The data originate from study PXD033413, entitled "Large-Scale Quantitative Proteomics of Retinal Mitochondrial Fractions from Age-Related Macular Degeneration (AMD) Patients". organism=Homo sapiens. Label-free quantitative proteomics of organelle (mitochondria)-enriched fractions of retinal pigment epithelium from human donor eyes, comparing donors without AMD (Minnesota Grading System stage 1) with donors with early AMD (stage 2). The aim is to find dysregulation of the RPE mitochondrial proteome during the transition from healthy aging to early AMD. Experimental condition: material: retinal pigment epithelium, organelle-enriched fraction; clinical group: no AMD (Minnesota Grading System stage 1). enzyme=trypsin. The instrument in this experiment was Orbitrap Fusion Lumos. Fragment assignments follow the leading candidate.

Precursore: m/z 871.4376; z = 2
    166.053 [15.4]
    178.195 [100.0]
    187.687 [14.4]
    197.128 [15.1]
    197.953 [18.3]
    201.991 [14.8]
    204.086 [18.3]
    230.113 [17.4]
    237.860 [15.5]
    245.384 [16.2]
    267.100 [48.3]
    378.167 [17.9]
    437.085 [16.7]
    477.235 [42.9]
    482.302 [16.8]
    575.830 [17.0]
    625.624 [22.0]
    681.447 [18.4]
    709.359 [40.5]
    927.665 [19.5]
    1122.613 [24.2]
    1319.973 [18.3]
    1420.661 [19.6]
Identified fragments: 166.05 = y1 | 267.10 = y2 | 378.17 = b3 | 477.24 = b4 | 709.36 = y6
Sequence: DVYVVTDQIPVFVTM[Oxidation] [probable]
Molecular formula: C80H124N16O25S
Mass error: -2.2 ppm
Cleavages seen: 5 of 14
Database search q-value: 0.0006
Source protein: Transmembrane glycoprotein NMB (GPNMB, Q14956)
Organism: Homo sapiens
Stretches of unproven order: D1-Y3, V5-I9, P10-V13